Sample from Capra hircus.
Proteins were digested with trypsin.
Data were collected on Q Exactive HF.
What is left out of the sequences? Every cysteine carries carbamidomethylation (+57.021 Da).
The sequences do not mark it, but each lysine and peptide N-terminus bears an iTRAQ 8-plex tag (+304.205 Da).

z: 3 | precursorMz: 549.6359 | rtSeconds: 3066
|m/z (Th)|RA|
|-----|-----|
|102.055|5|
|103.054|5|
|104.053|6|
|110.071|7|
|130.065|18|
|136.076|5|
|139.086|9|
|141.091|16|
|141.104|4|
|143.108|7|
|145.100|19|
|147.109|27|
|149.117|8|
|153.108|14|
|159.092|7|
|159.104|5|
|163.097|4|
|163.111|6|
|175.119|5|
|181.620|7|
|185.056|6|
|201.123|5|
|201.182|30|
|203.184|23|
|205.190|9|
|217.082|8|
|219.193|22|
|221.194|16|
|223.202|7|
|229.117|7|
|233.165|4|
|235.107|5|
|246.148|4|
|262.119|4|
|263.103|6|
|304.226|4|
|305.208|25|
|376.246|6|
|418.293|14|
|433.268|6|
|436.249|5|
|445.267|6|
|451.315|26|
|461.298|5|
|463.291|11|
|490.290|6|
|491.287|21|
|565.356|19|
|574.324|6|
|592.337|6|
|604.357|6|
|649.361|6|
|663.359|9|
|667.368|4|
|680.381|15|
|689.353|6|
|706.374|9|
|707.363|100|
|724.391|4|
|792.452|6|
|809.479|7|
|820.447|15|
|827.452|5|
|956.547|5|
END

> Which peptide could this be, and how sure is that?
WTDLFDNK
Certainty: confident, 99%
Next best: none

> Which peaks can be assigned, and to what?
159.092 W immonium, 305.208 tag ion, 451.315 y1, 463.291 a1, 491.287 b1, 565.356 y2, 574.324 b2-H2O, 592.337 b2, 663.359 y3-NH3, 680.381 y3, 689.353 b3-H2O, 707.363 b3, 792.452 a4, 820.447 b4, 827.452 y4

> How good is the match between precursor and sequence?
Taking 549.6381 as the calculated m/z, the error equals -4.0 ppm.

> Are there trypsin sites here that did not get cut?
No missed cleavages.

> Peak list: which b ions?
b1, b2, b3 and b4.